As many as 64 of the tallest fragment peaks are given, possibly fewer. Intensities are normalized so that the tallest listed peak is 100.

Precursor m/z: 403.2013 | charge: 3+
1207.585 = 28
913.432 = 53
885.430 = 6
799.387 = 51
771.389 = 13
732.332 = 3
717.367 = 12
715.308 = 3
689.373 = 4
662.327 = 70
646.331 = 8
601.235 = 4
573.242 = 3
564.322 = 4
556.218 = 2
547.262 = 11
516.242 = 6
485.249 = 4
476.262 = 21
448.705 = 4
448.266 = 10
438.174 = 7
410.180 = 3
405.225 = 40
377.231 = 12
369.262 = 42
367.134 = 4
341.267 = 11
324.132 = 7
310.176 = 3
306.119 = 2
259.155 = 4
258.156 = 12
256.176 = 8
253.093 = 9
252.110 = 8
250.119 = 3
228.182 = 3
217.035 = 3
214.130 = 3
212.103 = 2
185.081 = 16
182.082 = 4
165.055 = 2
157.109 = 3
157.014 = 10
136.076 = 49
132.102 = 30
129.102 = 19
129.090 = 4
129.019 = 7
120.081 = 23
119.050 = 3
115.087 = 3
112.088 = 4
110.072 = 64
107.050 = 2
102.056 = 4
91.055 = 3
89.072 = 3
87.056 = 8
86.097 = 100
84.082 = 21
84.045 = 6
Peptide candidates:
  RTFAADHNYL	0.99
PTMs: none
Molecular formula: C54H78N16O16
Precursor error: +3.2 ppm
Intensity explained: 71%
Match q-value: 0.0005
Organism: Homo sapiens
Observed mass: 1206.582 Da
Explained peaks: 86.097: imm(L/I), 87.056: imm(N), 110.072: imm(H), 112.088: imm(R-NH3), 120.081: imm(F), 132.102: y1, 136.076: imm(Y), 252.110: internal-HN, 253.093: internal-DH, 258.156: b2, 324.132: internal-ADH, 367.134: internal-DHN, 377.231: a3, 405.225: b3, 438.174: internal-ADHN, 448.266: a4, 448.705: b8-NH3++, 476.262: b4, 662.327: b6, 715.308: y6-NH3, 732.332: y6, 771.389: a7, 799.387: b7, 885.430: a8, 913.432: b8, 1207.585: precursor

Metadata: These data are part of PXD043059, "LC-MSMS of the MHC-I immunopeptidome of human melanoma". The sample originates from Homo sapiens. The sample: extract: MHC class I immunoprecipitated peptides. These peptides were analyzed without prior protease digestion. For these measurements the instrument was orbitrap.